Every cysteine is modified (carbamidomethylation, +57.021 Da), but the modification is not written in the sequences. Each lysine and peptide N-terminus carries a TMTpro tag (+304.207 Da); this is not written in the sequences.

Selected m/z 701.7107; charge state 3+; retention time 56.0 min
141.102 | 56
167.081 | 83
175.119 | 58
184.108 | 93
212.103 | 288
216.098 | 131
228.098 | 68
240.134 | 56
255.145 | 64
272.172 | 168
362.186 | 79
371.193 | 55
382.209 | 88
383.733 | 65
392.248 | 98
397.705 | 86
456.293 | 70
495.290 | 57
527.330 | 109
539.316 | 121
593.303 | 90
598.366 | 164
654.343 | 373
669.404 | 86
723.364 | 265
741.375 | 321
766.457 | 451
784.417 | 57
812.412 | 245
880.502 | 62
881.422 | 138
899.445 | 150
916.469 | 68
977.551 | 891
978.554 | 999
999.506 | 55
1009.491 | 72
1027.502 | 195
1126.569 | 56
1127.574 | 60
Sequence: SFDSASQVPNPAAAAIPR (prob. 99%)
Molecular formula: C86[13C]7H148N24[15N]2O29 | Error: +1.0 ppm | Explained intensity: 89% | Precursor neutral mass: 2102.110 Da | Residues whose order the peaks leave open: A15-I16
Interpreted peaks: y1 175.12 | int PN-CO 184.11 | int PN 212.10 | int SQ 216.10 | int PAA 240.13 | y2-NH3 255.15 | y2 272.17 | int PAAAA 382.21 | y8^2+ 383.73 | b1 392.25 | y4 456.29 | int PAAAAI 495.29 | y5 527.33 | b2 539.32 | y6 598.37 | b3 654.34 | y7 669.40 | b4-H2O 723.36 | b4 741.38 | y8 766.46 | a5 784.42 | b5 812.41 | y9 880.50 | b6 899.45 | y10 977.55 | y10 13C 978.55 | a7 999.51 | b7-H2O 1009.49 | b7 1027.50 | b8 1126.57 | b8 13C 1127.57

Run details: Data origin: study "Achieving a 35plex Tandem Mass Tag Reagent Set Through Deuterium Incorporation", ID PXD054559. Sampled organism(s): Homo sapiens. Experimental condition: material: cells. Protein cleavage by trypsin. Ions fragmented via HCD.